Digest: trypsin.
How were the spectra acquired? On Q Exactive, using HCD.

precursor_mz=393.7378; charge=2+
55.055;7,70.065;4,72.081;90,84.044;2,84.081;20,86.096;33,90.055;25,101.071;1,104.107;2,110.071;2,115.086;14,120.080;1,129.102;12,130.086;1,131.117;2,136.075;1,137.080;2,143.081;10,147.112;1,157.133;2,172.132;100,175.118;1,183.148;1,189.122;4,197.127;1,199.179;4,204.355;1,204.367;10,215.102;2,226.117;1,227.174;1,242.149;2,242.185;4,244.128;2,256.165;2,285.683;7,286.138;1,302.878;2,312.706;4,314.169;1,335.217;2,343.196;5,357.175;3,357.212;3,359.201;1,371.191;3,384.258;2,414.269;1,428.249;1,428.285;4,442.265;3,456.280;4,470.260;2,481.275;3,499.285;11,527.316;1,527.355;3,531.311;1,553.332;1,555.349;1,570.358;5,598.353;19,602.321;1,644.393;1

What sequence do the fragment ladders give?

The precursor ion at m/z 393.7378 carries charge 2+, so its neutral mass is 785.461 Da.

Reading the y ions from the C-terminus, with water plus a proton (19.018) as the start:
y1 90.055: +71.037 = A
y2 189.122: +99.067 = V
y(n) 531.311: +342.189 = a gap that could be R + W
y(n) 644.393: +113.082 = L/I
Going from the last y ion to the whole peptide (MH+): 142.08 = a gap consistent with A + A

The b series is read from the N-terminus and starts from a proton (1.007):
b2 143.081: +142.074 = a gap consistent with A + A
b3 256.165: +113.084 = L/I
b4 384.258: +128.093 = K
b5 499.285: +115.027 = D
b6 598.353: +99.068 = V
Spacing between the final b ion and MH+ minus water: 170.10 = a gap that could be A + V, or G + L/I

Partial sequence: [142.074]LKDVVA. Read L as L or I.

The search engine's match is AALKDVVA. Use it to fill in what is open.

AA accounts for the 142.074 gap (calc. 142.074).
The whole peptide comes to 785.465 Da, against 785.461 measured.

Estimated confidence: 0.99
Ion assignments:
72.081 immonium V
86.096 immonium L/I
90.055 y1
84.081 immonium K-NH3
598.353 b6
115.086 a2
499.285 b5
143.081 b2
570.358 a6
343.196 internal KDV
242.185 internal LK
456.280 internal LKDV
189.122 y2
481.275 b5-H2O
442.265 internal KDVV
357.212 internal LKD
256.165 b3
244.128 internal KD
384.258 b4
215.102 internal DV
314.169 internal DVV
644.393 y6
428.249 internal ALKD
531.311 y5